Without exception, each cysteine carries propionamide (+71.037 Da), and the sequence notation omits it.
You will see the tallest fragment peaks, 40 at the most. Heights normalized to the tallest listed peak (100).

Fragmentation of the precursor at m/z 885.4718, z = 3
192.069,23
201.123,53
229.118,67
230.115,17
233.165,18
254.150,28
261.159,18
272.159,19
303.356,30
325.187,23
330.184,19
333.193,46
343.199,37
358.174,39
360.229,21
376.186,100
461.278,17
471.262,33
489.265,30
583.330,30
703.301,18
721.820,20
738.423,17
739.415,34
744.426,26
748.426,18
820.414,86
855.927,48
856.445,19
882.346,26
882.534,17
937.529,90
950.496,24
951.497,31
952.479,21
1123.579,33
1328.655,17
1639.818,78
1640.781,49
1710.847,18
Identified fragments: 333.193 y2, 583.330 y4, 937.529 y8, 1123.579 y10, 1639.818 y16, 820.414 y16^2, 1710.847 y17, 855.927 y17^2, 229.118 b2, 376.186 b3, 489.265 b4, 744.426 b7, 358.174 b3-H2O, 471.262 b4-H2O, 201.123 a2, 461.278 a4, 230.115 int. AAS, 233.165 int. FL-CO, 254.150 int. ASI-H2O, 261.159 int. FL, 272.159 int. ASI, 343.199 int. LAAS, 360.229 int. VFL
Candidates:
- EVFLLAASIAPAGSGFGEPGTVHIWK (confidence 90%)
PTMs: none
Precursor mass error: +1.2 ppm
Explained intensity: 70%
Bonds covered: 10 of 25
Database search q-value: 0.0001
Protein's organism: Mus musculus
Order not fixed by the main ion series: E1-V2, L5-A7, S8-I9, P11-F16, G17-E18, P19-V22, H23-I24, W25-K26

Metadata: Sample origin: Mus musculus. Sample conditions: strain: NIH-3T3; material: fibroblast cells; treatment: retroviral transduction of ARHGAP36-LAP; time: 24 hours after transduction; medium: DMEM with 10% calf serum; extract: LAP tandem affinity purification (anti-GFP and S-protein beads), on-bead digest. enzyme=trypsin.